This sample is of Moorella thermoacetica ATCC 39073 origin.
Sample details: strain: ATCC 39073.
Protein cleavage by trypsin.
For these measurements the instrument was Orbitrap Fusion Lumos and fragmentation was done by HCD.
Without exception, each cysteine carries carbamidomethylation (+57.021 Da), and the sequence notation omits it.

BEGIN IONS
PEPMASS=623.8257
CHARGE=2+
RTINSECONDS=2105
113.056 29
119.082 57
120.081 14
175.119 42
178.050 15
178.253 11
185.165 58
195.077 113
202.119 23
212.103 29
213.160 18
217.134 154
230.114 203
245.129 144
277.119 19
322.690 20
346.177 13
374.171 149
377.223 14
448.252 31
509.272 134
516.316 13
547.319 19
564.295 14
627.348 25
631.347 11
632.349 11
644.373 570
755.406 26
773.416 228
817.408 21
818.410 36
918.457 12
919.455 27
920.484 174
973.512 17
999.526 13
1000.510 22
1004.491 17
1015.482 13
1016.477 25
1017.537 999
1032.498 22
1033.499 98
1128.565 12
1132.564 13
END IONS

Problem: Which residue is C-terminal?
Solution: That is arginine (R).

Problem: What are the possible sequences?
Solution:
1) TQPFEPVATTR (99%)

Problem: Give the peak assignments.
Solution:
  120.08 F immonium
  175.12 y1
  202.12 a2
  212.10 b2-H2O
  217.13 internal-PF-CO
  230.11 b2
  245.13 internal-PF
  277.12 internal-FE
  322.69 y6(2+)
  374.17 internal-PFE
  448.25 y4
  509.27 y9(2+)
  547.32 y5
  564.30 y10-H2O(2+)
  627.35 y6-NH3
  644.37 y6
  755.41 y7-H2O
  773.42 y7
  920.48 y8
  999.53 y9-H2O
  1000.51 y9-NH3
  1017.54 y9
  1128.57 y10-NH3
Apparently also in the isolation window: IVNTGEDELVR, 2+, precursor 622.83. Ions: b2 213.16, y4 516.32, y7 817.41, y8 918.46, y9 1032.50